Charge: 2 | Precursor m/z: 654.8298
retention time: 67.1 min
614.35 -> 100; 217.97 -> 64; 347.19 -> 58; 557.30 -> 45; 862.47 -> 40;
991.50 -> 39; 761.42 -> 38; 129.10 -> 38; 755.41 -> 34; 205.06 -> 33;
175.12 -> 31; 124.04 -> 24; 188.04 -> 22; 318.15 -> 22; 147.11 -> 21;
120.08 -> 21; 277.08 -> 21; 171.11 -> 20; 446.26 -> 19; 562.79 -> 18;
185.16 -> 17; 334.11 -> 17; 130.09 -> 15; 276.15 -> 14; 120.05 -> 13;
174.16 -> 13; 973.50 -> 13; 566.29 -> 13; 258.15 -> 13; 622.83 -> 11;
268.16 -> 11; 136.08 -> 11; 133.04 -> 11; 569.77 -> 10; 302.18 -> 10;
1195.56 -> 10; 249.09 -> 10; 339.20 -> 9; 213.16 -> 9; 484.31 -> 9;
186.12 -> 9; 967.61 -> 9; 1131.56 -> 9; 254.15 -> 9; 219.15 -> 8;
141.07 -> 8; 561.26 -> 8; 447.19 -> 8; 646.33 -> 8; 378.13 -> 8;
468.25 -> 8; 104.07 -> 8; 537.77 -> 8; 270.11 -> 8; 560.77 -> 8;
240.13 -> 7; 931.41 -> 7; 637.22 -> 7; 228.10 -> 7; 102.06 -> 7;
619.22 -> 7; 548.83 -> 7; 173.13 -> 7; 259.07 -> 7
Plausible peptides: {"IGM[Oxidation]ETFPAVAEK": 0.99}
PTMs: oxidation on M3; Molecular formula: C58H93N13O19S; Matched intensity: 59%; Cleavages seen: 10 of 11; Stretches of unproven order: P7-A8
Annotation:
147.11: y1 +K
276.15: y2 +E
347.19: y3 +A
446.26: y4 +V
614.35: y6 +PA
761.42: y7 +F
862.47: y8 +T
991.50: y9 +E
569.77: y10^2+ +M[Oxidation]
1195.56: y11 +G
171.11: b2 +IG
318.15: b3 +M[Oxidation]
447.19: b4 +E
129.10: y1-H2O
130.09: y1-NH3
258.15: y2-H2O
973.50: y9-H2O
537.77: y10-CH4SO^2+
560.77: y10-H2O^2+
561.26: y10-NH3^2+
254.15: b3-CH4SO
622.83: prec-CH4SO^2+
205.06: internal GM[Oxidation]
249.09: internal M[Oxidation]E-CO
259.07: internal M[Oxidation]E-H2O
268.16: internal PAV
277.08: internal M[Oxidation]E
334.11: internal GM[Oxidation]E
339.20: internal PAVA
378.13: internal M[Oxidation]ET
468.25: internal PAVAE
102.06: E immonium
120.08: F immonium

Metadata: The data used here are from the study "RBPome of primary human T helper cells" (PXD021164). Organism of origin: Homo sapiens. Peptides were generated by digestion with trypsin. Acquired on Q Exactive HF with HCD.